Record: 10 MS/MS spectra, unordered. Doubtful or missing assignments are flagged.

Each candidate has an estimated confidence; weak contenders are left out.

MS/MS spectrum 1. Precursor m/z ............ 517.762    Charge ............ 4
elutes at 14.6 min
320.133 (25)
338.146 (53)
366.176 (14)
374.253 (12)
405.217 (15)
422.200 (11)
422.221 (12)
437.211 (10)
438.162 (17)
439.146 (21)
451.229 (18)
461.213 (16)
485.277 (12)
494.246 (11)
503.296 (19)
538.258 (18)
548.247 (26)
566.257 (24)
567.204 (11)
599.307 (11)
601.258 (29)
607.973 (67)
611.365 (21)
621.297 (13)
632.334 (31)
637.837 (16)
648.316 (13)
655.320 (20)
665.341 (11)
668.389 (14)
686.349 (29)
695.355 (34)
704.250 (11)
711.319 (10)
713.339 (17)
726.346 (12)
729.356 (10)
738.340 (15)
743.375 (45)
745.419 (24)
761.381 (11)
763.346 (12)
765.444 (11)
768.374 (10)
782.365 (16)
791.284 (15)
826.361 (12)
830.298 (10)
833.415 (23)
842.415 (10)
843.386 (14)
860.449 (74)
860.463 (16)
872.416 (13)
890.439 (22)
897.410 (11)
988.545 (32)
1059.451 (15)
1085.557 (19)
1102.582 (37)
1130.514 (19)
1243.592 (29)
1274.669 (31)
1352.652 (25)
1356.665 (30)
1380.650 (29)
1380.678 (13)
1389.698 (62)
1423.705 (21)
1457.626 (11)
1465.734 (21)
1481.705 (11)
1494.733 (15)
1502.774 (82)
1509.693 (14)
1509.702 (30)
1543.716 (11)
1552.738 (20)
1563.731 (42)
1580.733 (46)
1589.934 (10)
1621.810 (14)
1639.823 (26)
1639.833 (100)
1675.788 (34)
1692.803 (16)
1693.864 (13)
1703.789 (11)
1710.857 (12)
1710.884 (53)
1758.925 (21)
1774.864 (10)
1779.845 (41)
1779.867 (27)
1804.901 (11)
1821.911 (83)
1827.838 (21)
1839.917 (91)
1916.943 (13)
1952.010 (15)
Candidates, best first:
#1 DLEAHIDTANKN(+0.98)REEAIK - 98%
Modified residues: deamidation on N12
Calculated mass: 2067.0233 Da
Annotated peaks: [(320.133, "int EAH-H2O"), (338.146, "int EAH"), (366.176, "int HID"), (437.211, "int AHID"), (451.229, "int LEAH"), (538.258, "a5"), (548.247, "b5-H2O"), (566.257, "b5"), (637.837, "y11++"), (686.349, "y12-H2O++"), (695.355, "y12++"), (743.375, "y13-NH3++"), (745.419, "y6"), (860.449, "y7"), (988.545, "y8"), (1085.557, "y9-NH3"), (1102.582, "y9"), (1274.669, "y11"), (1389.698, "y12"), (1502.774, "y13"), (1621.810, "y14-H2O"), (1639.833, "y14"), (1693.864, "y15-NH3"), (1710.884, "y15"), (1821.911, "y16-H2O"), (1839.917, "y16")]

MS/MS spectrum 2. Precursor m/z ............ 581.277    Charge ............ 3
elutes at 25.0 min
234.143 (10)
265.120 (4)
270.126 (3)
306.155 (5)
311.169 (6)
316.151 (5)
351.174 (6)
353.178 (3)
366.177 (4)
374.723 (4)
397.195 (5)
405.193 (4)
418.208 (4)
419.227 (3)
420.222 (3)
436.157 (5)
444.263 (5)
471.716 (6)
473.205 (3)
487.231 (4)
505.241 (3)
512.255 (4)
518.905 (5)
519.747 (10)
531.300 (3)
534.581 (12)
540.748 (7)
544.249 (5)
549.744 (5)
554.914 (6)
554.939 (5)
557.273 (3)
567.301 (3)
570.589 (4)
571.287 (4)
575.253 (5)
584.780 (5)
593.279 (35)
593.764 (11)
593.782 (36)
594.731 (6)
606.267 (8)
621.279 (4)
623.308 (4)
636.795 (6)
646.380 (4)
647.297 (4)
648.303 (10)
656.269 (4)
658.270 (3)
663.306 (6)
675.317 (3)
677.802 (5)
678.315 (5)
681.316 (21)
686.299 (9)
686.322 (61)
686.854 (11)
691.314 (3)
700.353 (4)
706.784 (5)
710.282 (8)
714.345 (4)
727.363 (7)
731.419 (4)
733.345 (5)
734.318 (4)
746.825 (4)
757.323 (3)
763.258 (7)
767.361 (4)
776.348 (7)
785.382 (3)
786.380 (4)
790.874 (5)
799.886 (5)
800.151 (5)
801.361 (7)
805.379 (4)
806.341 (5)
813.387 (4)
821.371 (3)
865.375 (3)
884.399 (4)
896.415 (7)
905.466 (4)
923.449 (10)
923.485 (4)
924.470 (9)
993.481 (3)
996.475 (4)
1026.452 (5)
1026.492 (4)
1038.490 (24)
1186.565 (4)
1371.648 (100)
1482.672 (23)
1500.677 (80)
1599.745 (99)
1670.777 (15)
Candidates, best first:
#1 AAVEWFDGK(+57.02)DFQGSK - 70%
Annotated peaks: [(234.143, "y2"), (353.178, "b4-H2O"), (419.227, "y4"), (505.241, "int FDGK(+57.02)"), (519.747, "y9++"), (557.273, "b5"), (593.279, "y10++"), (593.782, "y10++ iso1"), (663.306, "y6-H2O"), (677.802, "y11-NH3++"), (681.316, "y6"), (686.322, "y11++"), (801.361, "b7-H2O"), (923.449, "y8"), (1038.490, "y9"), (1371.648, "y11"), (1482.672, "y12-H2O"), (1500.677, "y12"), (1599.745, "y13"), (1670.777, "y14")]

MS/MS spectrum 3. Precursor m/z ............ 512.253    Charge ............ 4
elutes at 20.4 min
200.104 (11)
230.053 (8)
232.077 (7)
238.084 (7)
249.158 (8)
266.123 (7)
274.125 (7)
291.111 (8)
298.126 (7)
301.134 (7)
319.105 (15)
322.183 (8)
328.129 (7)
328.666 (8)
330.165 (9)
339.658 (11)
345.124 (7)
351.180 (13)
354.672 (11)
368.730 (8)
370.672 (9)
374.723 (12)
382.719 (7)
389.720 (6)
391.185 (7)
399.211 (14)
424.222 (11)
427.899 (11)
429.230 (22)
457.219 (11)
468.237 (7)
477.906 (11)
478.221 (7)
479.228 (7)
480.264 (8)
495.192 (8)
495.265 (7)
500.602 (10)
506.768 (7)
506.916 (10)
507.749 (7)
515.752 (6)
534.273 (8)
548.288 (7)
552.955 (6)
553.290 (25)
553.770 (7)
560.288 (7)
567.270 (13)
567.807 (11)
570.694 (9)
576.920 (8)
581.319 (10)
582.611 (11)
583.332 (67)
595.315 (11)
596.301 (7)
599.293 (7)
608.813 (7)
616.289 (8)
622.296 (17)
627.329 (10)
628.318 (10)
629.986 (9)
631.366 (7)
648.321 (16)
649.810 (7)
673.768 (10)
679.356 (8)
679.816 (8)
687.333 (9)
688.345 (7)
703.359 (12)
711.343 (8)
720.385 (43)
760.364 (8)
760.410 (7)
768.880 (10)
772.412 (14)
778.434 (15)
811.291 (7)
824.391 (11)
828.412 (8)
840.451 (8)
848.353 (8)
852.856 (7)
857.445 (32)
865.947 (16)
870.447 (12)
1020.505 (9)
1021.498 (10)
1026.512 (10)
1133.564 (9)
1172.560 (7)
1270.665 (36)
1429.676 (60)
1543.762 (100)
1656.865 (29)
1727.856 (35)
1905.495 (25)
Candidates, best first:
#1 (+57.02)-TC(+57.02)AILC(+57.02)HIYHHALHSR - 85%
Modified residues: carbamidomethylation on the N-terminus, carbamidomethylation on C2 and carbamidomethylation on C6
Calculated mass: 2044.9836 Da
Annotated peaks: [(291.111, "a2"), (319.105, "b2"), (399.211, "y3"), (424.222, "y10+++"), (429.230, "y7++"), (495.265, "y4-NH3"), (507.749, "parent-H2O++++"), (552.955, "y13+++"), (583.332, "y5"), (627.329, "y10-NH3++"), (629.986, "y15+++"), (703.359, "y6-NH3"), (720.385, "y6"), (824.391, "b13++"), (857.445, "y7"), (1020.505, "y8"), (1270.665, "y10"), (1543.762, "y12"), (1656.865, "y13")]

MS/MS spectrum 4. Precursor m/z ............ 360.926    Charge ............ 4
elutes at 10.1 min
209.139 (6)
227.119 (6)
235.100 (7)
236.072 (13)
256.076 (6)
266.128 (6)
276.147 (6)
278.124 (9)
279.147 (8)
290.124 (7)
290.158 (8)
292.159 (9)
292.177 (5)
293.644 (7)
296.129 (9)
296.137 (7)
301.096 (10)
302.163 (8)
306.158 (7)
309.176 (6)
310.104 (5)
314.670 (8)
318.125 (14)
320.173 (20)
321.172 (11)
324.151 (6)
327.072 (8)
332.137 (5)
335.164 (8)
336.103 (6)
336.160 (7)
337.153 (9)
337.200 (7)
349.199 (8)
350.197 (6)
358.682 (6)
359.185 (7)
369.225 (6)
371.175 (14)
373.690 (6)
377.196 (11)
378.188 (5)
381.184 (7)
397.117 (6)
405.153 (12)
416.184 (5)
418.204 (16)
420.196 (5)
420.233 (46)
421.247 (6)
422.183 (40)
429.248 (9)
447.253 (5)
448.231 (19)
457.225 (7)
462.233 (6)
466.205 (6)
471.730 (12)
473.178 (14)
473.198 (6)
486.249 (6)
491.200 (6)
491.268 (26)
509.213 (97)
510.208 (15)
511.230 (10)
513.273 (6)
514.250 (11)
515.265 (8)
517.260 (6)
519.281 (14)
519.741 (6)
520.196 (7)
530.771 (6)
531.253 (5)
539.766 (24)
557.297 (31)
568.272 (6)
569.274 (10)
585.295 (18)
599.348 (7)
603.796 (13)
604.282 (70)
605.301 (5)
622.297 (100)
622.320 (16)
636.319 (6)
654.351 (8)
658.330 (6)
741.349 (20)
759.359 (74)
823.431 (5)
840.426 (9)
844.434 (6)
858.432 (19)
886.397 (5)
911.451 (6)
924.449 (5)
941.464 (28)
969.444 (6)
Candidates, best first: none found

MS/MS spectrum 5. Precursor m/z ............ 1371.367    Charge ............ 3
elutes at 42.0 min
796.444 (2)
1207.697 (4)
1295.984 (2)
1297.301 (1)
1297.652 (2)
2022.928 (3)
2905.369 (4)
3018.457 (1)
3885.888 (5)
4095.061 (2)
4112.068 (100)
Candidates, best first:
#1 IIPTLEEGLQLPSPTATSQLPLESDAVEC(+57.02)LNYQH(+57.02)YK - 20%
#2 IIPTLEEGLQLPSPTATSQLPLESDAVE(+57.02)C(+57.02)LNYQHYK - 5%
#3 IIPTLEEGLQLPSPTATSQLPLE(+57.02)SDAVEC(+57.02)LNYQHYK - 5%
Too few site-determining ions to place the modification firmly.
Annotated peaks for the first candidate: [(796.444, "b7"), (1207.697, "b11"), (2022.928, "y16"), (2905.369, "y25"), (3018.457, "y26"), (3885.888, "y34"), (4112.068, "parent")]

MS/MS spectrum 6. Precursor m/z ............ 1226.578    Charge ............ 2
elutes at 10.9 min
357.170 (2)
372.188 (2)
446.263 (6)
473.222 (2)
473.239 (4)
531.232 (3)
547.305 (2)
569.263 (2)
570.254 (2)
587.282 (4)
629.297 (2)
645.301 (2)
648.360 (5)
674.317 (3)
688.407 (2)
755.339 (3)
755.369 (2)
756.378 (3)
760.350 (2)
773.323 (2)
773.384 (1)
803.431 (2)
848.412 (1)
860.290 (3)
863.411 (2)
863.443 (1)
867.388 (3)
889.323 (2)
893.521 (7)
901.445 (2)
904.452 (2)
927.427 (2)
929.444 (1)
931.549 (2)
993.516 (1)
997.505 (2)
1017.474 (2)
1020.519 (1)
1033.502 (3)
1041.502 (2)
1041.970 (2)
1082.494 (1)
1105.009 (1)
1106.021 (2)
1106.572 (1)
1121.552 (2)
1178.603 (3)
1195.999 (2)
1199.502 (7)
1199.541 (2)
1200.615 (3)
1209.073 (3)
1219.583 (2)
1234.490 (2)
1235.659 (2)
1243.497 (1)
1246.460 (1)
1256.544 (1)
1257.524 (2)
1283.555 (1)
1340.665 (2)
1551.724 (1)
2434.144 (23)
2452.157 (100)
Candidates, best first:
#1 (+57.02)-SVQTNSVQNQGSSSQNTTTPTTK - 70%
Annotated peaks: [(372.188, "b3"), (446.263, "y4"), (473.239, "b4"), (547.305, "y5"), (569.263, "b5-H2O"), (570.254, "b5-NH3"), (587.282, "b5"), (648.360, "y6"), (674.317, "b6"), (755.369, "b7-H2O"), (773.384, "b7"), (863.443, "y8"), (901.445, "b8"), (1105.009, "y21++"), (1551.724, "y15"), (2452.157, "parent")]

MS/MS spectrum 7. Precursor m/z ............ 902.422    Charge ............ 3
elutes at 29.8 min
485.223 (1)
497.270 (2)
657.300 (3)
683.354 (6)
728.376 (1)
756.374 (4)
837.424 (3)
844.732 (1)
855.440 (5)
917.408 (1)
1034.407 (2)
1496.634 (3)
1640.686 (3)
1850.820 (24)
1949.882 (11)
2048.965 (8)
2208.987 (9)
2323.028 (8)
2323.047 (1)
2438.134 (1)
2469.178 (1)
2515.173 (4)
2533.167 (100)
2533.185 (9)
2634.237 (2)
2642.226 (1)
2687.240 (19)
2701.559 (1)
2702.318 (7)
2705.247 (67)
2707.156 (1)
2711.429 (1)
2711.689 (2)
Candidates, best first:
#1 ATPLNC(+57.02)VVPLGSPLN(+0.98)HGC(+57.02)GTM(+15.99)YSSR - 80%
Annotated peaks: [(497.270, "b5"), (657.300, "b6"), (683.354, "int PLNC(+57.02)VV"), (728.376, "a7"), (756.374, "b7"), (837.424, "b8-H2O"), (855.440, "b8"), (917.408, "y17-NH3++"), (1034.407, "y9"), (1496.634, "y13"), (1640.686, "y15"), (1850.820, "y17"), (1949.882, "y18"), (2048.965, "y19"), (2208.987, "y20"), (2323.028, "y21"), (2469.178, "y23-CH4SO"), (2515.173, "y23-H2O"), (2533.167, "y23"), (2634.237, "y24"), (2705.247, "parent")]

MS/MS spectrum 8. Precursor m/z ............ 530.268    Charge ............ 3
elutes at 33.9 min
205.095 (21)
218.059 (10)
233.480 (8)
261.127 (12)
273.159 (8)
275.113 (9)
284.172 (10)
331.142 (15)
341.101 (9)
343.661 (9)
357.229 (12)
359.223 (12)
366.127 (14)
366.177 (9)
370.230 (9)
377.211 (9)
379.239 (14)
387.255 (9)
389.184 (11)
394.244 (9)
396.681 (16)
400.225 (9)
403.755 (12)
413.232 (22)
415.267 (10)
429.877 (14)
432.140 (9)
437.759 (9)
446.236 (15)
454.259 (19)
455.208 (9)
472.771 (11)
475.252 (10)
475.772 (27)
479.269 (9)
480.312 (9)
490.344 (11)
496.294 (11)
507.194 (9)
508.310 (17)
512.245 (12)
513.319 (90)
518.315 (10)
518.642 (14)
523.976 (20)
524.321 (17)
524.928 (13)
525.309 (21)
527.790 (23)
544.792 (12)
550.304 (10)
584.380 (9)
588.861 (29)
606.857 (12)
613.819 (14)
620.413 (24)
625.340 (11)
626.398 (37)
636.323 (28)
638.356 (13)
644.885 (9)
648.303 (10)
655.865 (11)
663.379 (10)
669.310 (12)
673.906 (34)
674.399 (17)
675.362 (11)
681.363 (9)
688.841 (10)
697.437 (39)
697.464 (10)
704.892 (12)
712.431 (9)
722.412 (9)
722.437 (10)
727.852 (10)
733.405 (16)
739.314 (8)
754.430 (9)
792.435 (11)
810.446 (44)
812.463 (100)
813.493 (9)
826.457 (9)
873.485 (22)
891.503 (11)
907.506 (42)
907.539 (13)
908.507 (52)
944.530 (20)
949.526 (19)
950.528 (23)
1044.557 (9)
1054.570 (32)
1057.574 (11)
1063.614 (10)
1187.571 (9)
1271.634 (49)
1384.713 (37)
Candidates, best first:
#1 GFLGC(+57.02)FPD(+57.02)IIGAHK - 70%
Annotated peaks: [(205.095, "b2"), (284.172, "y2"), (454.259, "y8++"), (525.309, "y5"), (527.790, "y9++"), (636.323, "y11++"), (792.435, "y7-H2O"), (810.446, "y7"), (907.506, "y8"), (1054.570, "y9"), (1271.634, "y11"), (1384.713, "y12")]

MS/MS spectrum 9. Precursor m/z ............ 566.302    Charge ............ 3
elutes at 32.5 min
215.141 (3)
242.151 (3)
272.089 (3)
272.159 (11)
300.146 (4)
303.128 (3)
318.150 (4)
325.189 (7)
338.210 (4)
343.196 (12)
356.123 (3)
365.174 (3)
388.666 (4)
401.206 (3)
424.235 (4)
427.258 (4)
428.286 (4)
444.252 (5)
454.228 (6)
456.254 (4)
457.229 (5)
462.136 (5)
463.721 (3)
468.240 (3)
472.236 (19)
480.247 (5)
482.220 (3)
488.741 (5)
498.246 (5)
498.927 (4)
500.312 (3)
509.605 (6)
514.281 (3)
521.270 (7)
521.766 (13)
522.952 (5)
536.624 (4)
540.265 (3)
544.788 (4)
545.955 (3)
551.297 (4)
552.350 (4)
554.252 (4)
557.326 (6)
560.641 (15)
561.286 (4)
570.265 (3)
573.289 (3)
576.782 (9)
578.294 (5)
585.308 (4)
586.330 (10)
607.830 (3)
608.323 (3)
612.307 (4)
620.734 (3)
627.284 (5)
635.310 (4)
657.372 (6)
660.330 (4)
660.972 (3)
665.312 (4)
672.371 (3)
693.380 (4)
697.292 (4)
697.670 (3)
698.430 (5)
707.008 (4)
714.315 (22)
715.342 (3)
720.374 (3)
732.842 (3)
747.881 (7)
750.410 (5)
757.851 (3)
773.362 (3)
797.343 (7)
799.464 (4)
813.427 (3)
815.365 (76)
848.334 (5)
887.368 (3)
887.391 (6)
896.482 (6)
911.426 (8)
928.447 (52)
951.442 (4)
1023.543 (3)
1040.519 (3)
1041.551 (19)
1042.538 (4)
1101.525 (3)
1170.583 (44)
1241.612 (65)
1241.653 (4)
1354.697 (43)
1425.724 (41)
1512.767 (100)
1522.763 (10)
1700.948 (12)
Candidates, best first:
#1 ALSAIAELLTSEH(+57.02)ER - 55%
#2 ALSAIAELLTSEHE(+57.02)R - 15%
Too few site-determining ions to place the modification firmly.
Annotated peaks for the first candidate: [(272.159, "b3"), (325.189, "b4-H2O"), (343.196, "b4"), (427.258, "int IAEL"), (498.246, "y3"), (521.270, "y8++"), (576.782, "y9-H2O++"), (612.307, "y10-H2O++"), (627.284, "y4"), (697.292, "y5-NH3"), (714.315, "y5"), (747.881, "y13-H2O++"), (813.427, "y14++"), (815.365, "y6"), (911.426, "y7-NH3"), (928.447, "y7"), (1170.583, "y9"), (1241.612, "y10"), (1354.697, "y11"), (1425.724, "y12"), (1512.767, "y13"), (1522.763, "b14")]

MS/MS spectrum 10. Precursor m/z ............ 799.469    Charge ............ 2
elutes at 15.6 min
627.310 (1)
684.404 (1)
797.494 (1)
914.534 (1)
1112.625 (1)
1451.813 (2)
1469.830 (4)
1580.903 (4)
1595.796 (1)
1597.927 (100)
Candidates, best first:
#1 KKVEAQLQE(+57.02)LQVK - 35%
Annotated peaks: [(684.404, "b6"), (797.494, "b7"), (914.534, "y7"), (1451.813, "b12"), (1469.830, "y12"), (1597.927, "parent")]

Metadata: The sample comes from Mus musculus. Cell lysis, YBX1 immunoprecipitation, SDS-PAGE, in-gel reduction (DTT), alkylation (iodoacetamide) and trypsin digestion, peptide extraction with acetonitrile/formic acid; LC-MS/MS on Q Exactive HF. Recorded for this sample: material: bone marrow myeloma cells; treatment: immunoprecipitation with anti-YBX1 antibody; extract: YBX1 immunoprecipitate, in-gel trypsin digest. The proteins underwent trypsin digestion. Fragmentation by CID; spectra measured on Q Exactive HF.